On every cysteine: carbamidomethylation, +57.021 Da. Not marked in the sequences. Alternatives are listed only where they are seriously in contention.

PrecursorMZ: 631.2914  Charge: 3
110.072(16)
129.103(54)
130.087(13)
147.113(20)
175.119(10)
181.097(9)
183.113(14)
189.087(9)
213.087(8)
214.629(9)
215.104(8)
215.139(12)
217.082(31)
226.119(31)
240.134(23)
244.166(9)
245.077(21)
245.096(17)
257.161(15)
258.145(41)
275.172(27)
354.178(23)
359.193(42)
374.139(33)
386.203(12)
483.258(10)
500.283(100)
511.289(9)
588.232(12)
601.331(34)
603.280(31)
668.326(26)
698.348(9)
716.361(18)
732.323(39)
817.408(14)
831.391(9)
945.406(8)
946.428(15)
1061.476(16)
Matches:
  KETPM(ox)EVDETDTPQQK (very high, 99%)
Formula: C77H126N20O33S | Theoretical neutral mass: 1890.8517 Da | Matched intensity: 88% | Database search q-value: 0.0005 | Observed mass: 1890.852 Da
Assigned peaks: 129.103 y1-H2O, 130.087 y1-NH3, 147.113 y1, 189.087 int TD-CO, 215.104 int VD, 217.082 int TD, 226.119 int PQ, 240.134 b2-H2O, 245.077 int DE, 245.096 int PM(ox), 257.161 y2-H2O, 258.145 b2, 275.172 y2, 354.178 int PQQ, 359.193 b3, 374.139 int PM(ox)E, 386.203 y3-NH3, 483.258 y4-NH3, 500.283 y4, 588.232 int PM(ox)EVD, 601.331 y5, 603.280 b5, 668.326 b6-CH4SO, 698.348 y6-H2O, 716.361 y6, 732.323 b6, 817.408 y7, 831.391 b7, 946.428 b8, 1061.476 y9

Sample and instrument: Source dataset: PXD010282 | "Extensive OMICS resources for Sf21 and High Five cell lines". Species in the dataset: Spodoptera frugiperda and Trichoplusia ni. The peptides come from proteins digested with trypsin. Fragment m/z values are singly charged equivalents where a charge could be assigned, and as recorded otherwise.